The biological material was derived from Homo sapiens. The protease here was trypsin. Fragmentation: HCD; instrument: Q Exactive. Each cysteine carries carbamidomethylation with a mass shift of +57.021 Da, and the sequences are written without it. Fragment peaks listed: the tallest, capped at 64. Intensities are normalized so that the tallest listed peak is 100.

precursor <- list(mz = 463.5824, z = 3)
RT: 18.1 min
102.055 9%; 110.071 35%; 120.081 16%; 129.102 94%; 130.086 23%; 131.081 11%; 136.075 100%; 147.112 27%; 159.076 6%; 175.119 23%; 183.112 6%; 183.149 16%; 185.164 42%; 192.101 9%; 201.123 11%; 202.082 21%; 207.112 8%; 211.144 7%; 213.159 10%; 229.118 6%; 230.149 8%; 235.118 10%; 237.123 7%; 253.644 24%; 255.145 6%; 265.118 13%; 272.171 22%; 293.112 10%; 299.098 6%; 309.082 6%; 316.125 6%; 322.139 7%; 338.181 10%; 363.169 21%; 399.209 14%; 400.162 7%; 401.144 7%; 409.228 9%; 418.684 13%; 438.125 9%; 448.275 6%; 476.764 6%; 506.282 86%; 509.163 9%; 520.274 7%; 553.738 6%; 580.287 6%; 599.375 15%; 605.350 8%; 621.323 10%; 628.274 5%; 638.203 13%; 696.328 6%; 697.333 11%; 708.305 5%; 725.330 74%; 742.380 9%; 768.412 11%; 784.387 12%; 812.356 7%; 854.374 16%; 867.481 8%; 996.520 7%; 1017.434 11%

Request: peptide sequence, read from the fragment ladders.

For the precursor at m/z 463.5824 in charge state 3+, the neutral mass is 1387.725 Da.

y ladder, read from the C-terminal end, beginning with water plus a proton (19.018):
y1 175.119: +156.101 = R
y2 272.171: +97.052 = P
y3 409.228: +137.057 = H
y4 506.282: +97.054 = P
y5 605.350: +99.068 = V
y6 768.412: +163.062 = Y
y7 867.481: +99.069 = V
y8 996.520: +129.039 = E
Last y -> MH+ (whole peptide): 392.21 = an unresolved gap

The b series is read from the N-terminus and starts from a proton (1.007):
b2 265.118: +264.111 = a gap (could be T + Y, in either order)
b ion 621.323: +356.205 = an unresolved gap
b ion 784.387: +163.064 = Y

Between the cleavages of b 265.118 and y 996.520, by the precursor mass: 128.10 = K

Putting the steps together: {264.111}KEVYVPHPR. This is not a full sequence.

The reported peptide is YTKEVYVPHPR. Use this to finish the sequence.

Gap 264.111 -> YT (264.111)
Its calculated mass is 1387.725 Da, and the precursor gives 1387.725.

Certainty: firm, 99%
Annotated peaks: 175.119 = y1; 272.171 = y2; 409.228 = y3; 506.282 = y4; 253.644 = y4(2+); 605.350 = y5; 768.412 = y6; 867.481 = y7; 996.520 = y8; 265.118 = b2; 621.323 = b5; 784.387 = b6; 255.145 = y2-NH3; 237.123 = a2; 520.274 = KEVY internal; 102.055 = imm. E; 110.071 = imm. H; 136.075 = imm. Y